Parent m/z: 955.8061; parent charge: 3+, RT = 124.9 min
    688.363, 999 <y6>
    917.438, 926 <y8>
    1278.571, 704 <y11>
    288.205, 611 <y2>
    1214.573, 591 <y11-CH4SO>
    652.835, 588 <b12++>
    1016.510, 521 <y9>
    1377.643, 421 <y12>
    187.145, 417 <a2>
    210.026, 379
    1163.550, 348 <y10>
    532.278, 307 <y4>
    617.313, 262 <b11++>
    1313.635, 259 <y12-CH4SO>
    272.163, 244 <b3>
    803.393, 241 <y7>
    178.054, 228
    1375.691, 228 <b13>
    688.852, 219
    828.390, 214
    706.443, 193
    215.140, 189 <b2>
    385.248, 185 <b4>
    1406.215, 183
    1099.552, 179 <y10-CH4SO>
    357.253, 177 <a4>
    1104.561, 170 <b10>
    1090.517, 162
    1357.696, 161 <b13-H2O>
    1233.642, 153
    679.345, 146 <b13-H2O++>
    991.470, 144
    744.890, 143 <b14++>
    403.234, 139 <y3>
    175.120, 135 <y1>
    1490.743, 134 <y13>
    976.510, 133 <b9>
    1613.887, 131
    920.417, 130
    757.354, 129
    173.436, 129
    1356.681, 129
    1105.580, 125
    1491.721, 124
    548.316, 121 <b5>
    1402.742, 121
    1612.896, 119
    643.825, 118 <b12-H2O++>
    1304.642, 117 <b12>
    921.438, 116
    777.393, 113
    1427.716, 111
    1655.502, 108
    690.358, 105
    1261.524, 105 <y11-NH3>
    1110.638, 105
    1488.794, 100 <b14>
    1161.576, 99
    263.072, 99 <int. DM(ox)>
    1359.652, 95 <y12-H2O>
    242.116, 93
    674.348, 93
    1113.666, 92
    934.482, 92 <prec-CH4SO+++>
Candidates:
  TLGLYGKDQQEAALVDM(ox)VNDGVEDLR (prob. 0.99)
Modified residues: oxidation on M17 | Theoretical neutral mass: 2864.3862 Da | Error: +3.6 ppm | Share of listed intensity explained: 72% | Bond coverage: 20 of 25 | Taxon: Homo sapiens | Neutral mass: 2864.396 Da | Order not shown by the fragments: T1-L2, G6-Q9, G21-V22

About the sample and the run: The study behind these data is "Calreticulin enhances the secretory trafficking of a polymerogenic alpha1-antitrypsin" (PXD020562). Biological source: Homo sapiens. Cleaved with trypsin. The spectra were recorded with HCD fragmentation.